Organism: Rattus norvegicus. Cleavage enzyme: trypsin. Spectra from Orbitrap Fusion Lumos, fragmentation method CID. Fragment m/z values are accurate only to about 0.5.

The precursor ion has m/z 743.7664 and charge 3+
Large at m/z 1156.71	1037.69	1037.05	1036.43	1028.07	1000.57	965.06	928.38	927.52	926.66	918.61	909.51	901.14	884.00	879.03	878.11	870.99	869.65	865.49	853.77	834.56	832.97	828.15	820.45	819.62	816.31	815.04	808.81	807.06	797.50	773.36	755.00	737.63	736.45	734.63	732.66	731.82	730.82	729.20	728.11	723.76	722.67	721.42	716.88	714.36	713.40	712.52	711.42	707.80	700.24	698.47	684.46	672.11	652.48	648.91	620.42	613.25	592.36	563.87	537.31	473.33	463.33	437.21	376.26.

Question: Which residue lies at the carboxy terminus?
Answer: K, lysine.

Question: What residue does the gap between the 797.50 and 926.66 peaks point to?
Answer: Subtraction gives 129.16, which matches the residue mass of glutamate (E) (129.04).

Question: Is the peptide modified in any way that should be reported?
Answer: Yes. To be listed: a TMT 6/10/11-plex tag on the N-terminus and a TMT 6/10/11-plex tag on K16.

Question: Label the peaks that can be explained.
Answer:
- 376.26: y(1) +K(+229.16)
- 652.48: y(9)++
- 716.88: y(10)++ +E
- 773.36: y(11)++ +I
- 808.81: y(12)++ +A
- 865.49: y(13)++ +L
- 901.14: y(14)++ +A
- 965.06: y(15)++ +Q
- 613.25: b(4)
- 684.46: b(5) +A
- 797.50: b(6) +I
- 926.66: b(7) +E
- 1156.71: b(9) +TE
- 878.11: b(14)++
- 927.52: b(15)++ +V
- 909.51: b(7)-NH3
- 918.61: b(15)-H2O++

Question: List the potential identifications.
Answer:
#1 (+229.16)-AQALAIETEAELERVK(+229.16), probability 0.99